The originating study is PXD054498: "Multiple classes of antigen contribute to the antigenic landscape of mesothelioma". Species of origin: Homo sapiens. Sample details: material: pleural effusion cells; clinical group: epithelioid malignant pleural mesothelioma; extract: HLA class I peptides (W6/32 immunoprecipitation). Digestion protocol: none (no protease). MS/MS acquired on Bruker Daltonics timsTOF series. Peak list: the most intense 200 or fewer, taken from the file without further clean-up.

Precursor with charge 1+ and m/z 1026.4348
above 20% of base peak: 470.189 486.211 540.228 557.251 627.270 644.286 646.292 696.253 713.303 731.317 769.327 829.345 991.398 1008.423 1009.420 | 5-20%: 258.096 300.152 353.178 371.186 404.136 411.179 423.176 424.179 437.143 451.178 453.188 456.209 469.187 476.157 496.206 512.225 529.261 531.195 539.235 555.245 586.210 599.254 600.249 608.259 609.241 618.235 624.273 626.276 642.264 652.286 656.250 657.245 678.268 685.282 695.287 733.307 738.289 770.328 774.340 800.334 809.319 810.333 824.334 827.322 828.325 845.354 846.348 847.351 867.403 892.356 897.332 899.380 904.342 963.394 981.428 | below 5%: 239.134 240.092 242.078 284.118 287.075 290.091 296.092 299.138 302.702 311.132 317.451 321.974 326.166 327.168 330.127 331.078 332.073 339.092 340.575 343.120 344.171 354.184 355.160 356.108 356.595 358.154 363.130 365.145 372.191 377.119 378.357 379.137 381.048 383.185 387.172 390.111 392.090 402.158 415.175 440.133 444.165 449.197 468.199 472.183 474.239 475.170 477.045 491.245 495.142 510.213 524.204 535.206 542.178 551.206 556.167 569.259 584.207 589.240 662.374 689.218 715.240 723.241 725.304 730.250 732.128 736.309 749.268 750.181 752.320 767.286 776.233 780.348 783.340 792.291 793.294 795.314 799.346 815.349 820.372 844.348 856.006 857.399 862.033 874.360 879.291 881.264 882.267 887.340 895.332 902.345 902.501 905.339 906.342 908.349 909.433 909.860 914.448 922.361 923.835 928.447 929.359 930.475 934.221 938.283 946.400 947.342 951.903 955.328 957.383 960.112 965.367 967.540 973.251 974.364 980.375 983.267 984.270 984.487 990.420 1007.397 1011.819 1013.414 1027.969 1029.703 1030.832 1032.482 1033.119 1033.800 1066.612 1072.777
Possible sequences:
1) QEIDASSNY - 0.99
Theoretical neutral mass: 1025.4302 Da | Mass error: -2.6 ppm | Explained intensity: 42% | Cleavages seen: 7 of 8 | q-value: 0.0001 | Protein match: Retroelement silencing factor 1 (RESF1, Q9HCM1) | Residues: 1023-1031 | Protein's organism: Homo sapiens | Order not shown by the fragments: Q1-E2
Labelled peaks: 258.096 b2+, 300.152 int(IDA), 358.154 int(EID), 365.145 y3-H2O+, 371.186 b3+, 372.191 b3+ iso1, 468.199 b4-H2O+, 469.187 b4-NH3+, 470.189 y4+, 486.211 b4+, 524.204 y5-NH3+, 529.261 a5+, 539.235 b5-H2O+, 540.228 b5-NH3+, 557.251 b5+, 626.276 b6-H2O+, 627.270 b6-NH3+, 644.286 b6+, 656.250 y6+, 713.303 b7-H2O+, 731.317 b7+, 752.320 y7-NH3+, 769.327 y7+, 770.328 y7+ iso1, 827.322 b8-H2O+, 828.325 b8-H2O+ iso1, 845.354 b8+, 1008.423 prec-H2O+, 1009.420 prec-H2O+ iso1